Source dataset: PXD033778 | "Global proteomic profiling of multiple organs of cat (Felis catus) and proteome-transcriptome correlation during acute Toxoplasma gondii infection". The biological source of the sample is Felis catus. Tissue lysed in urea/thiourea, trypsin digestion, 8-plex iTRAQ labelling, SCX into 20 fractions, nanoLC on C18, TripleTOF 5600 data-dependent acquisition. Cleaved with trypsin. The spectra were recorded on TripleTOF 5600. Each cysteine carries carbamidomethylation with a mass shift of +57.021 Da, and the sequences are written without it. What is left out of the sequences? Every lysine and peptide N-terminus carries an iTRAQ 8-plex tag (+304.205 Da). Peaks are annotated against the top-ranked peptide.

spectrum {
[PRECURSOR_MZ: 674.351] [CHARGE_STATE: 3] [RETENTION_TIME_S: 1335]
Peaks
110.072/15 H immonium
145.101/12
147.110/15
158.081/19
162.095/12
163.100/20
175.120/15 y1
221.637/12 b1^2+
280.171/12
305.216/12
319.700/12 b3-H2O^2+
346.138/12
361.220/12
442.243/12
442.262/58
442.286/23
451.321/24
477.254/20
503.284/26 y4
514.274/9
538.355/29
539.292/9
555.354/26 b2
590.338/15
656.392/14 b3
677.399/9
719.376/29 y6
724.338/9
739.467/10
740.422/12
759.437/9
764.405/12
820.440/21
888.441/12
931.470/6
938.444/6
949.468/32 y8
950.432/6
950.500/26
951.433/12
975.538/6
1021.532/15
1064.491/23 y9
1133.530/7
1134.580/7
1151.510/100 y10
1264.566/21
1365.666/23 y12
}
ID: HITTISDETSEQVTR (confidence 99%)
Formula: C77[13C]7H141N24[15N]O32; Bond coverage: 9 of 14; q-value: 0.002; Taxon: Felis catus; Residues the ladder does not order: T4-I5, E8-T9, S10-E11, Q12-T14